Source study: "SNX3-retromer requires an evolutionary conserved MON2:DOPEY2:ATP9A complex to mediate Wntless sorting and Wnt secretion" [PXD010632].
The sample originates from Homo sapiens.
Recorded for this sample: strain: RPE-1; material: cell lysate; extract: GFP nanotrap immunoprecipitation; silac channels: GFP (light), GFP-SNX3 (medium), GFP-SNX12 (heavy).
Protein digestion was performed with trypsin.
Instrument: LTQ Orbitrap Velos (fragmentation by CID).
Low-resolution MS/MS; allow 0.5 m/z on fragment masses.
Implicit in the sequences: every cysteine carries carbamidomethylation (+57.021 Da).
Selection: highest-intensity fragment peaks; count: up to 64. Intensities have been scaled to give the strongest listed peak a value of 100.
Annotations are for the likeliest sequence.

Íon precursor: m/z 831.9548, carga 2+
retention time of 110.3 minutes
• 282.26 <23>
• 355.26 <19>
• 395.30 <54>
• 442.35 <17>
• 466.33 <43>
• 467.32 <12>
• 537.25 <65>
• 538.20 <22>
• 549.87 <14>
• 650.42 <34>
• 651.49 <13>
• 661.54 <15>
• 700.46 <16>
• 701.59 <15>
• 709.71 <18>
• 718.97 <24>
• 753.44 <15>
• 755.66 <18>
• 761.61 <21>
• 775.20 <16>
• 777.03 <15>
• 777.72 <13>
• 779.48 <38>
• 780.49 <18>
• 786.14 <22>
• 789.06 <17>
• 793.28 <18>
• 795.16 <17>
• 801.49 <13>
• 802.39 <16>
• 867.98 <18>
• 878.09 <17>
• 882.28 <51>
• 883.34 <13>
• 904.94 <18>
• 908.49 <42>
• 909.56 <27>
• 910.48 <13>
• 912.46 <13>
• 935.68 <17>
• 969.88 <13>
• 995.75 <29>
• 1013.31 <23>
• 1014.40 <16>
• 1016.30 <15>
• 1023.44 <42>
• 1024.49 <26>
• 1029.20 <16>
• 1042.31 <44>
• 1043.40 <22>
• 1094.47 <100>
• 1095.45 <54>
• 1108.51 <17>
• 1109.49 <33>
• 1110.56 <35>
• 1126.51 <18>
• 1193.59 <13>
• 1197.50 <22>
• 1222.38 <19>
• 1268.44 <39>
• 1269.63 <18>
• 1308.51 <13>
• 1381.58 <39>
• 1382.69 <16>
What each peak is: 282.26 y2 | 355.26 b3 | 395.30 y3 | 466.33 y4 | 467.32 y4 isotope | 537.25 y5 | 538.20 y5 isotope | 650.42 y6 | 651.49 y6 isotope | 718.97 y13++ | 779.48 y7 | 780.49 y7 isotope | 908.49 y8 | 909.56 y8 isotope | 1013.31 b9 | 1014.40 b9 isotope | 1023.44 y9 | 1024.49 y9 isotope | 1094.47 y10 | 1095.45 y10 isotope | 1108.51 b10-H2O | 1109.49 b10-NH3 | 1126.51 b10 | 1193.59 y11 | 1197.50 b11 | 1268.44 b12 | 1269.63 b12 isotope | 1308.51 y12 | 1381.58 b13 | 1382.69 b13 isotope
Shortlist:
#1 ILQDVADEEIAALPR[Label:13C(6)15N(4)]	0.99
Elemental formula: C66[13C]6H121N15[15N]4O25 | Error: +5.2 ppm | Share of listed intensity explained: 59% | From protein: Small ribosomal subunit protein uS14m (MRPS14, O60783) | Organism: Homo sapiens | Residues whose order the peaks leave open: P14-R15